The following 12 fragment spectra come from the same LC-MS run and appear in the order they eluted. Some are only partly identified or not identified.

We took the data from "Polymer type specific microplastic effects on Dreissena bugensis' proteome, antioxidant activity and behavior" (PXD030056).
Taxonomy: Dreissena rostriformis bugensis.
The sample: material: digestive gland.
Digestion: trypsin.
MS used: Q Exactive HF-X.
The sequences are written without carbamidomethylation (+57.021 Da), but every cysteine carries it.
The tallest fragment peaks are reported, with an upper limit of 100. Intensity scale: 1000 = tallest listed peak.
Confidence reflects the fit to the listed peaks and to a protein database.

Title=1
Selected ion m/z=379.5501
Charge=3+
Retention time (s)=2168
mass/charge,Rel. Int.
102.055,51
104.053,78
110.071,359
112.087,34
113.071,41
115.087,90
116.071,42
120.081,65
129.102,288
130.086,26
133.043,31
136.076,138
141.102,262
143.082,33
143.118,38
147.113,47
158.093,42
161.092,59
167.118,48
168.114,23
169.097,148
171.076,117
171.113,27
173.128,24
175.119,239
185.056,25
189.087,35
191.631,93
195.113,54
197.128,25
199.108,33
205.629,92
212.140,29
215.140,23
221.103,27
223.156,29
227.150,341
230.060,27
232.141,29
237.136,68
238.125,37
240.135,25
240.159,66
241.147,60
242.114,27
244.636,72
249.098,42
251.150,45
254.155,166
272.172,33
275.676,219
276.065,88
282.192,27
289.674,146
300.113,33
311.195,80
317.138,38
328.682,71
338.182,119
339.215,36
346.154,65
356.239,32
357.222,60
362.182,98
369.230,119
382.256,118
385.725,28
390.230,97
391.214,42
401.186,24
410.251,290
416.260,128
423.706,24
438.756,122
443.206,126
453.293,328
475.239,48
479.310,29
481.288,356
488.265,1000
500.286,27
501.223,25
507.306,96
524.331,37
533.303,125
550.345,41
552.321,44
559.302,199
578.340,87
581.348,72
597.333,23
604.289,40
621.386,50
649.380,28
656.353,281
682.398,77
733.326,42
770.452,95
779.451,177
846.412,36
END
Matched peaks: [(175.119, "y1"), (232.141, "y2"), (581.348, "y5"), (682.398, "y6"), (779.451, "y7"), (390.230, "y7^2"), (438.756, "y8^2"), (189.087, "b2"), (158.093, "y1-17"), (171.076, "b2-18"), (242.114, "b3-18"), (161.092, "a2"), (110.071, "immonium H"), (112.087, "immonium R-17")]
Sequence: TSAPPTVIHGR via the M+1 peak
Conf.: 80%
Other possibilities: none

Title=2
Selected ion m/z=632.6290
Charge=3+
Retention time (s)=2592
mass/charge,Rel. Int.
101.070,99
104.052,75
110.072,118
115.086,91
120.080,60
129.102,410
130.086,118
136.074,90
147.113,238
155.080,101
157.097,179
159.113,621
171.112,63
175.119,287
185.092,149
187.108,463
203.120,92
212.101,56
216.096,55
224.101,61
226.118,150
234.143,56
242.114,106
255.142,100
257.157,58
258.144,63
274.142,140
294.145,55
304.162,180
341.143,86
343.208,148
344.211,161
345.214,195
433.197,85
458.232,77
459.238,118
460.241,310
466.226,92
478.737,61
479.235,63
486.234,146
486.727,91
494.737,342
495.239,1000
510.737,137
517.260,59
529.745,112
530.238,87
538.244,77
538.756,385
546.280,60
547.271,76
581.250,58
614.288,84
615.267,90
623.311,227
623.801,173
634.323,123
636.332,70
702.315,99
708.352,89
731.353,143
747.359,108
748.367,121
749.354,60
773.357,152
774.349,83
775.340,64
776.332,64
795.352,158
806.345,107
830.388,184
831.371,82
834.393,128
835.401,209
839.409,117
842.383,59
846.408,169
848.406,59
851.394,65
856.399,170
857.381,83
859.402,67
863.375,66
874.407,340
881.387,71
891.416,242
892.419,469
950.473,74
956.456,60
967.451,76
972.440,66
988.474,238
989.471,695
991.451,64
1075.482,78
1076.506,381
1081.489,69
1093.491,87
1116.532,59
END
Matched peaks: [(147.113, "y1"), (294.145, "y2"), (466.226, "y4"), (581.250, "y5"), (795.352, "y7"), (510.737, "y9^2"), (702.315, "b6"), (773.357, "b7"), (874.407, "b8"), (486.234, "b9^2"), (129.102, "y1-18"), (130.086, "y1-17"), (517.260, "y5-64"), (731.353, "y7-64"), (478.737, "y9-64^2"), (856.399, "b8-18"), (857.381, "b8-17"), (1081.489, "b10-18"), (203.120, "a2"), (846.408, "a8"), (101.070, "immonium Q"), (104.052, "immonium M"), (479.235, "y9-64^2+i")]
Sequence: MVERGEATPQDVDTAM(+15.99)K via the M+2 peak
Conf.: 90%
Other possibilities: none
Theoretical neutral mass: 1892.8608 Da

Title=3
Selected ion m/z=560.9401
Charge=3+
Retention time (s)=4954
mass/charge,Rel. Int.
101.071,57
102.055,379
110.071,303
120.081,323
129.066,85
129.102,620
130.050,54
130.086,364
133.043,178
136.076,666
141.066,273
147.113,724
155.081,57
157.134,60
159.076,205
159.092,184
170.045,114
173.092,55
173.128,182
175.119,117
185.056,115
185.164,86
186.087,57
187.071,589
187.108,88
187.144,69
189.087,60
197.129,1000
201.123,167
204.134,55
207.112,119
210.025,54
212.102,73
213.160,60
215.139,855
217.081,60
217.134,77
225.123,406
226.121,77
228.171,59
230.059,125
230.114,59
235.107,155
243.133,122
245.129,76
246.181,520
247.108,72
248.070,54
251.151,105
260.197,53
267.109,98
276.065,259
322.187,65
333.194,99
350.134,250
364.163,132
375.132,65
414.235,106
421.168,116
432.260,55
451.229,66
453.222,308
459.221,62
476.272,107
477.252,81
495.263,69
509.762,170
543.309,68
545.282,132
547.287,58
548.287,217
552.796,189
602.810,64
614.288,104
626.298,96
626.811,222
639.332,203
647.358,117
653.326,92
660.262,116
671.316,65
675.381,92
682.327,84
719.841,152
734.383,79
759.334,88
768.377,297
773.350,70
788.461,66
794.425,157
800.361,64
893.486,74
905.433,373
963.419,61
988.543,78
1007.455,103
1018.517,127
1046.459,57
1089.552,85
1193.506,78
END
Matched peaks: [(147.113, "y1"), (333.194, "y2"), (432.260, "y3"), (547.287, "y4"), (675.381, "y5"), (788.461, "y6"), (988.543, "y8"), (602.810, "y10^2"), (276.065, "b2"), (375.132, "b3"), (129.102, "y1-18"), (130.086, "y1-17"), (133.043, "a1"), (248.070, "a2"), (102.055, "immonium E"), (159.092, "immonium W"), (548.287, "y4+i")]
Sequence: CDVTSEAEIKDVWK via the M+1 peak
Conf.: 90%
Other possibilities: none
Theoretical neutral mass: 1678.7872 Da

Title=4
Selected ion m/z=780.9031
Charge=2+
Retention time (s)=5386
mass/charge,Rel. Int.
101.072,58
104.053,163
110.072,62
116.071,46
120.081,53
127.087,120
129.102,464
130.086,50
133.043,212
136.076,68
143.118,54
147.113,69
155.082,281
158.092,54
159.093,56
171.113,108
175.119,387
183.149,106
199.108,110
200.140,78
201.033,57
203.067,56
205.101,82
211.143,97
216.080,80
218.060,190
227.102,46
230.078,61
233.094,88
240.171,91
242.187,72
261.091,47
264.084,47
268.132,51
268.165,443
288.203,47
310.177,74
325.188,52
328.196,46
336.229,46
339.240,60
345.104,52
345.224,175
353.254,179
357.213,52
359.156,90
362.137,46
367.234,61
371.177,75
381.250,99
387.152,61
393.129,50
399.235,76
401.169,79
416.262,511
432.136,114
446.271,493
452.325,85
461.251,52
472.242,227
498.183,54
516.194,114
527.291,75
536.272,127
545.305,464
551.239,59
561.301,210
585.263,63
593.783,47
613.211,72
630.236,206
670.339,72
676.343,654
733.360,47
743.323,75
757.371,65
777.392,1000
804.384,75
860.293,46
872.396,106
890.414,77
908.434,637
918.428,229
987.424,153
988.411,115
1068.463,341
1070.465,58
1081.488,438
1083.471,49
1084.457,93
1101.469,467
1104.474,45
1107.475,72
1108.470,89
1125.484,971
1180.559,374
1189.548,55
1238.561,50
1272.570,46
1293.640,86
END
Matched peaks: [(175.119, "y1"), (446.271, "y4"), (561.301, "y5"), (804.384, "y7"), (918.428, "y8"), (1081.488, "y9"), (1180.559, "y10"), (1293.640, "y11"), (155.082, "b2"), (268.165, "b3"), (381.250, "b4"), (158.092, "y1-17"), (127.087, "a2"), (240.171, "a3"), (353.254, "a4"), (401.169, "internal DN(+0.98)GL"), (101.072, "immonium Q"), (136.076, "immonium Y")]
Sequence: GPLIVYNQDN(+0.98)GLTR
Conf.: 99%
Other possibilities: none
Theoretical neutral mass: 1559.7944 Da

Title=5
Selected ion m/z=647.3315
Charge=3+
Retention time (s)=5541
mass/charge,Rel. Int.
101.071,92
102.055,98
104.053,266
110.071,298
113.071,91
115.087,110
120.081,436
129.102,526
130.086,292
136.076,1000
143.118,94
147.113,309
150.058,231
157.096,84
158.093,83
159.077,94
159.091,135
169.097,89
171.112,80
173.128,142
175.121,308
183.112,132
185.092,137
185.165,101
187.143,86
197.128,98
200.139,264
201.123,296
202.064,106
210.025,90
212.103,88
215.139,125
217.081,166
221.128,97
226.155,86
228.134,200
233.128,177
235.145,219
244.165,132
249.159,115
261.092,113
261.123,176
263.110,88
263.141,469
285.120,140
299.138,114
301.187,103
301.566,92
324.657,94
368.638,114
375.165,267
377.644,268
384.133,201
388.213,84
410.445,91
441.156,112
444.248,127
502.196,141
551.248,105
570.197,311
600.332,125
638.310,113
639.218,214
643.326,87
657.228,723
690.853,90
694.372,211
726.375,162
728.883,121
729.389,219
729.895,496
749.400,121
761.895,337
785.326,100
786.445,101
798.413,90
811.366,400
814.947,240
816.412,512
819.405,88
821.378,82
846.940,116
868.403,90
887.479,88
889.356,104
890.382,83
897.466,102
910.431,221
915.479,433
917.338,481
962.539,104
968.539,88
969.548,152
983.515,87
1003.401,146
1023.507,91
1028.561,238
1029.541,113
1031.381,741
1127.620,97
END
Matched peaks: [(147.113, "y1"), (551.248, "y5"), (324.657, "y6^2"), (811.366, "y7"), (910.431, "y8"), (1023.507, "y9"), (444.248, "b4"), (600.332, "b6"), (816.412, "b8"), (915.479, "b9"), (1028.561, "b10"), (1127.620, "b11"), (694.372, "b13^2"), (129.102, "y1-18"), (130.086, "y1-17"), (375.165, "y3-18"), (798.413, "b8-18"), (897.466, "b9-18"), (728.883, "b14-18^2"), (729.389, "b14-17^2"), (887.479, "a9"), (502.196, "internal PSAMD"), (104.053, "immonium M"), (136.076, "immonium Y"), (729.895, "b14-17^2+i")]
Sequence: KVTDGVTDVIVYPSAMDK via the M+2 peak
Conf.: 90%
Other possibilities: none
Theoretical neutral mass: 1936.9816 Da

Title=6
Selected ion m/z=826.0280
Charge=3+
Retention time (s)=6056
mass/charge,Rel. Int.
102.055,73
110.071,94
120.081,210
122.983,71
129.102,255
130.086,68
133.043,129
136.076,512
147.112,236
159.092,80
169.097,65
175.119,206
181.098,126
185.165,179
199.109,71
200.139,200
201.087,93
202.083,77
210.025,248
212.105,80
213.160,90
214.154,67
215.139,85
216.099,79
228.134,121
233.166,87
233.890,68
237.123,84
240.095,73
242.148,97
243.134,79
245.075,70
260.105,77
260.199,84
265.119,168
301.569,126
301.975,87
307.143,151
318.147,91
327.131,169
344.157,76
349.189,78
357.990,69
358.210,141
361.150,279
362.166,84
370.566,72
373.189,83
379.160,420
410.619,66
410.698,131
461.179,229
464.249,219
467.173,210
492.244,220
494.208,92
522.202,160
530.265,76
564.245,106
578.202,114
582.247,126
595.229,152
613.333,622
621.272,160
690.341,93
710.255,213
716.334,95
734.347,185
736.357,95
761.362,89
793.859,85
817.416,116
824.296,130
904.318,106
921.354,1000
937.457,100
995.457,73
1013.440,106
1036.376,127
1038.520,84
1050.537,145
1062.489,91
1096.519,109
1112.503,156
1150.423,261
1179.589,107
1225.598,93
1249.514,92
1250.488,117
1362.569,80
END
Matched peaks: [(147.112, "y1"), (307.143, "y2"), (467.173, "y3"), (595.229, "y4"), (710.255, "y5"), (824.296, "y6"), (921.354, "y7"), (461.179, "y7^2"), (1036.376, "y8"), (1150.423, "y9"), (1362.569, "y11"), (265.119, "b2"), (379.160, "b3"), (492.244, "b4"), (690.341, "b6"), (1013.440, "b8"), (1112.503, "b9"), (1225.598, "b10"), (129.102, "y1-18"), (130.086, "y1-17"), (578.202, "y4-17"), (904.318, "y7-17"), (361.150, "b3-18"), (237.123, "a2"), (464.249, "a4"), (181.098, "internal PT-18"), (185.165, "internal VL-28"), (199.109, "internal PT"), (200.139, "internal NI-28"), (213.160, "internal VL"), (216.099, "internal TN"), (228.134, "internal NI"), (260.105, "internal CV"), (327.131, "internal NDP"), (373.189, "internal CVL"), (522.202, "internal PTYC"), (621.272, "internal PTYCV"), (734.347, "internal PTYCVL"), (133.043, "immonium C(cam)"), (136.076, "immonium Y")]
Sequence: YTNIPTYCVLVNDPNDQCCK via the M+2 peak
Conf.: 98%
Other possibilities: none
Theoretical neutral mass: 2473.0712 Da

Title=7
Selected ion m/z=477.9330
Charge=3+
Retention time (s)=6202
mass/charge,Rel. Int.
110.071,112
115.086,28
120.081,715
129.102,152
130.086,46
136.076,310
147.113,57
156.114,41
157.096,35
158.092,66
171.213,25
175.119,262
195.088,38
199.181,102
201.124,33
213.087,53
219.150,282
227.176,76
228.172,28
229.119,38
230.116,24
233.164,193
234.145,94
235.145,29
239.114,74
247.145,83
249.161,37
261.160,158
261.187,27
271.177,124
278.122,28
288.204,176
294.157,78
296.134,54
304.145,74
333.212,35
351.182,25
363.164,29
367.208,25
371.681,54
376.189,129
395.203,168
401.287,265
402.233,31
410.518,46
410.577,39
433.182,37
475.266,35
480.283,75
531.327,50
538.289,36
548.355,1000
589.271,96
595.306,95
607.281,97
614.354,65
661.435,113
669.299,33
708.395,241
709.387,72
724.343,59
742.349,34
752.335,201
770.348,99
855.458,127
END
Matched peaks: [(175.119, "y1"), (288.204, "y2"), (401.287, "y3"), (548.355, "y4"), (661.435, "y5"), (157.096, "b2"), (294.157, "b3"), (395.203, "b4"), (607.281, "b6"), (304.145, "b6^2"), (770.348, "b7"), (158.092, "y1-17"), (271.177, "y2-17"), (531.327, "y4-17"), (589.271, "b6-18"), (752.335, "b7-18"), (129.102, "a2"), (367.208, "a4"), (742.349, "a7"), (195.088, "internal GH"), (199.181, "internal LL-28"), (213.087, "internal PD"), (227.176, "internal LL"), (233.164, "internal IF-28"), (239.114, "internal HT"), (261.160, "internal IF"), (278.122, "internal GHT-18"), (296.134, "internal GHT"), (110.071, "immonium H"), (120.081, "immonium F"), (136.076, "immonium Y")]
Sequence: VGHTPDYIFLLR via the M+1 peak
Conf.: 99%
Other possibilities: none
Theoretical neutral mass: 1429.7718 Da

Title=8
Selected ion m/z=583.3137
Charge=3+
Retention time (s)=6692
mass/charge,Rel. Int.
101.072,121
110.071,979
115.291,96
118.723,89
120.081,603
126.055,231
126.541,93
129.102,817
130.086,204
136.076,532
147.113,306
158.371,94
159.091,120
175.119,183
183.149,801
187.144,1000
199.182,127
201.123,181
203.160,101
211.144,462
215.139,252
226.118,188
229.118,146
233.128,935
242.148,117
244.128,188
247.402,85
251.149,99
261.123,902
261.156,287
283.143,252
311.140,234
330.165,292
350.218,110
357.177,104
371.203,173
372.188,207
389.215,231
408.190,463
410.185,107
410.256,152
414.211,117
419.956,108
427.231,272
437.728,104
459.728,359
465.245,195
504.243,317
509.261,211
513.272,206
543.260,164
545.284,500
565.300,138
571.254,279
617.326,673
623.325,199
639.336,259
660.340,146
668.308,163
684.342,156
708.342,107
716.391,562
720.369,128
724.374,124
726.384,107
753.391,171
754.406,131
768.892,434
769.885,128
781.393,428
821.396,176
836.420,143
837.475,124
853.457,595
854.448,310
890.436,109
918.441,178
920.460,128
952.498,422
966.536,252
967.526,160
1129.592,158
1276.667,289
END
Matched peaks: [(147.113, "y1"), (261.156, "y2"), (389.215, "y3"), (504.243, "y4"), (617.326, "y5"), (716.391, "y6"), (853.457, "y7"), (427.231, "y7^2"), (966.536, "y8"), (1129.592, "y9"), (565.300, "y9^2"), (1276.667, "y10"), (720.369, "y11^2"), (768.892, "y12^2"), (545.284, "y13^3"), (211.144, "b2"), (781.393, "b6"), (129.102, "y1-18"), (130.086, "y1-17"), (244.128, "y2-17"), (371.203, "y3-18"), (372.188, "y3-17"), (836.420, "y7-17"), (183.149, "a2"), (201.123, "internal LD-28"), (229.118, "internal LD"), (233.128, "internal PY-28"), (251.149, "internal IH"), (261.123, "internal PY"), (283.143, "internal YF-28"), (311.140, "internal YF"), (350.218, "internal IHV"), (357.177, "internal LDQ"), (408.190, "internal PYF"), (414.211, "internal YIH"), (465.245, "internal HVLD"), (571.254, "internal PYFY"), (668.308, "internal PPYFY"), (684.342, "internal PYFYI"), (821.396, "internal PYFYIH"), (101.072, "immonium Q"), (110.071, "immonium H"), (120.081, "immonium F"), (136.076, "immonium Y")]
Sequence: IPPYFYIHVLDQNK via the M+1 peak
Conf.: 99%
Other possibilities: none
Theoretical neutral mass: 1745.9141 Da

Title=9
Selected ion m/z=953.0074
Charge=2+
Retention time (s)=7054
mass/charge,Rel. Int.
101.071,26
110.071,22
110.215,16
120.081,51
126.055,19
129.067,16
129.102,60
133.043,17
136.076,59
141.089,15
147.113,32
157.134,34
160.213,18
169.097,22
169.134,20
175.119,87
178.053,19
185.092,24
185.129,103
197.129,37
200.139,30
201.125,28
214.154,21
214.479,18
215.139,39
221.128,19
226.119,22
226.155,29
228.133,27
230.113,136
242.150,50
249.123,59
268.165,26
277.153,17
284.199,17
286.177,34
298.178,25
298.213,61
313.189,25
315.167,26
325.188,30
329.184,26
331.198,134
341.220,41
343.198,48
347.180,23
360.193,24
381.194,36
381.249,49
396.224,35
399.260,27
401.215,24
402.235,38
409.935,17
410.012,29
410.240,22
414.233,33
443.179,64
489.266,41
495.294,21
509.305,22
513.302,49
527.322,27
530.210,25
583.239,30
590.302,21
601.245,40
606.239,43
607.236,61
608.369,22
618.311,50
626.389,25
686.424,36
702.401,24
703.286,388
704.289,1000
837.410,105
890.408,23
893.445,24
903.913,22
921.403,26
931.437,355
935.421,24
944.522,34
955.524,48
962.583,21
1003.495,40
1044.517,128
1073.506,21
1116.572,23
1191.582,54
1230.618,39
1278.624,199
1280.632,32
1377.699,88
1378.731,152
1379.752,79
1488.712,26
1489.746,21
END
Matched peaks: [(147.113, "y1"), (331.198, "y3"), (402.235, "y4"), (489.266, "y5"), (618.311, "y6"), (931.437, "y9"), (1044.517, "y10"), (1191.582, "y11"), (1278.624, "y12"), (1377.699, "y13"), (185.129, "b2"), (298.213, "b3"), (399.260, "b4"), (527.322, "b5"), (626.389, "b6"), (129.102, "y1-18"), (313.189, "y3-18"), (1488.712, "y14-17"), (381.249, "b4-18"), (509.305, "b5-18"), (157.134, "a2"), (268.165, "internal ALT-18"), (286.177, "internal ALT"), (315.167, "internal QVS"), (325.188, "internal LTQ-18"), (329.184, "internal TQV"), (343.198, "internal LTQ"), (414.233, "internal ALTQ"), (443.179, "internal PTDE"), (530.210, "internal PTDES"), (601.245, "internal PTDESA"), (101.071, "immonium Q"), (120.081, "immonium F")]
Sequence: IALTQVSFLPTDESAPSK via the M+1 peak
Conf.: 99%
Other possibilities: none
Theoretical neutral mass: 1902.9939 Da

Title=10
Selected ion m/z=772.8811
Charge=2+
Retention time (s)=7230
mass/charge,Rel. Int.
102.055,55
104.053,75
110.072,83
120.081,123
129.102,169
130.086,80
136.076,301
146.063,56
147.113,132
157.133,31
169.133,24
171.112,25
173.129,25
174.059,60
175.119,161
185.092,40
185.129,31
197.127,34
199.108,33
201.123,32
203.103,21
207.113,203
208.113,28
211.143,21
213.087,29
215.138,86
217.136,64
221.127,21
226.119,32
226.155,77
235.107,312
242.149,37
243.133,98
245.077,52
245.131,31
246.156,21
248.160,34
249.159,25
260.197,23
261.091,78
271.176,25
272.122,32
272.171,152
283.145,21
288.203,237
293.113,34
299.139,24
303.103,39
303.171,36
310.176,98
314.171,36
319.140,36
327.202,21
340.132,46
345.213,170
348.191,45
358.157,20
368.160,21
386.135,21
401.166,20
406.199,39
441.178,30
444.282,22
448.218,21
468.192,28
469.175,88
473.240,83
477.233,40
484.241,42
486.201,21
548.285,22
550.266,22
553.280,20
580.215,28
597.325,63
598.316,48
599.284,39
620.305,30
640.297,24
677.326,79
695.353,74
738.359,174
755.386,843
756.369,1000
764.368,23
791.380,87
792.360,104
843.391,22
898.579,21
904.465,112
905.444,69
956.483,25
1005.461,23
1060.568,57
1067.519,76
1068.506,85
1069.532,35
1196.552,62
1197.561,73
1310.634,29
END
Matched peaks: [(147.113, "y1"), (310.176, "y2"), (473.240, "y3"), (620.305, "y4"), (677.326, "y5"), (1067.519, "y8"), (1196.552, "y9"), (235.107, "b2"), (348.191, "b3"), (477.233, "b4"), (640.297, "b5"), (129.102, "y1-18"), (130.086, "y1-17"), (207.113, "a2"), (314.171, "internal AIE"), (319.140, "internal NGF"), (368.160, "internal GFY"), (406.199, "internal IEY"), (448.218, "internal YLNG"), (102.055, "immonium E"), (120.081, "immonium F"), (136.076, "immonium Y"), (1197.561, "y9+i")]
Sequence: YAIEYLNGFYYK via the M+1 peak
Conf.: 60%
Other possibilities: YAIEYLN(+0.98)GFYYK (confidence 35%)
Deamidation and a 13C precursor both add about 1 Da.

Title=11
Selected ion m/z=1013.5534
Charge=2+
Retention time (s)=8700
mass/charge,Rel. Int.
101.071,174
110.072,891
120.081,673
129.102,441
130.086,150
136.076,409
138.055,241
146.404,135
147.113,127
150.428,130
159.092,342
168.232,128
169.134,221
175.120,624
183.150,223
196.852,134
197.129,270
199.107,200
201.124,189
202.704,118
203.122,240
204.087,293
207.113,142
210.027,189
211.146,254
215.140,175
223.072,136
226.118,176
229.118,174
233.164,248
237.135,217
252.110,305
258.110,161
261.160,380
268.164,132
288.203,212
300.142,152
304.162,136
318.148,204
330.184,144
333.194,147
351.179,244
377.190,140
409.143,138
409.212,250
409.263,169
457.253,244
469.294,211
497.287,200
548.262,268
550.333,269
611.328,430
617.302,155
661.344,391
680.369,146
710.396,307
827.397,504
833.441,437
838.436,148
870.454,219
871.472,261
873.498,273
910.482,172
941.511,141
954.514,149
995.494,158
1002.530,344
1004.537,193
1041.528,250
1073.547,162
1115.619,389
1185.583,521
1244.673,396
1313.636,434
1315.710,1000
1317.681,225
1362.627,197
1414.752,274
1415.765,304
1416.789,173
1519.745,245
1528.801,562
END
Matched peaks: [(175.120, "y1"), (548.262, "y4"), (661.344, "y5"), (873.498, "y7"), (1002.530, "y8"), (1115.619, "y9"), (1244.673, "y10"), (1315.710, "y11"), (1414.752, "y12"), (1528.801, "y13"), (833.441, "y14^2"), (261.160, "b2"), (497.287, "b4"), (611.328, "b5"), (710.396, "b6"), (910.482, "b8"), (233.164, "a2"), (469.294, "a4"), (1004.537, "p-17^2"), (351.179, "internal VHN"), (101.071, "immonium Q"), (110.072, "immonium H"), (120.081, "immonium F"), (1415.765, "y12+i")]
Sequence: FLVHNVAELEVLLMQNR via the M+1 peak
Conf.: 99%
Other possibilities: none
Theoretical neutral mass: 2024.0877 Da

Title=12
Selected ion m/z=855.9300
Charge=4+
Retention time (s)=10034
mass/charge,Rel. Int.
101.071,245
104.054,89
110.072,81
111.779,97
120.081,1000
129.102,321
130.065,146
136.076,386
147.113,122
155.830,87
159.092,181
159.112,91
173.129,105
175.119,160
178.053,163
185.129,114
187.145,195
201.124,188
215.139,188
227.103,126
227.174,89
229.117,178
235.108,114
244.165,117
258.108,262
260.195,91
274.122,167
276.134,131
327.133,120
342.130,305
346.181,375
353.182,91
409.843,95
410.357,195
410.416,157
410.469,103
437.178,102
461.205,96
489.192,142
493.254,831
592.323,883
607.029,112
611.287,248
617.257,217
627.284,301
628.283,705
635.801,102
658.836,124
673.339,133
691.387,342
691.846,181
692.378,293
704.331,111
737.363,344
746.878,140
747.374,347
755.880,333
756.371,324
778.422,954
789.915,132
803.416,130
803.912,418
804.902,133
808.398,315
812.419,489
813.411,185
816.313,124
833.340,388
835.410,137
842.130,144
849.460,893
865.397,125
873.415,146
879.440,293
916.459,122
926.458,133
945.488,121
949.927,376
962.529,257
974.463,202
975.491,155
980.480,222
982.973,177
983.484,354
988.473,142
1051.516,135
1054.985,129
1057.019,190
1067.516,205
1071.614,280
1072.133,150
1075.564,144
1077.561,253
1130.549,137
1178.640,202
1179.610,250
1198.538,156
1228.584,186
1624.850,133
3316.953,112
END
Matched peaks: [(175.119, "y1"), (346.181, "y3"), (493.254, "y4"), (592.323, "y5"), (691.387, "y6"), (778.422, "y7"), (849.460, "y8"), (962.529, "y9"), (1077.561, "y10"), (258.108, "b2"), (691.846, "b11^2"), (755.880, "b12^2"), (812.419, "b13^2"), (982.973, "b16^2"), (747.374, "b18^3"), (1228.584, "b20^2"), (945.488, "y17-18^2"), (1130.549, "y20-18^2"), (353.182, "b3-18"), (873.415, "b7-17"), (746.878, "b12-18^2"), (803.416, "b13-18^2"), (803.912, "b13-17^2"), (916.459, "b15-18^2"), (974.463, "b16-17^2"), (101.071, "a1"), (185.129, "internal LA"), (201.124, "internal DL-28"), (227.103, "internal PE"), (229.117, "internal DL"), (276.134, "internal FQ"), (342.130, "internal PED"), (617.257, "internal PEDFQ"), (110.072, "immonium H"), (120.081, "immonium F")]
Sequence: QELFKEDLHELQIPEDFQTDLASVVFGNR via the M+3 peak
Conf.: 98%
Other possibilities: none
Theoretical neutral mass: 3416.6888 Da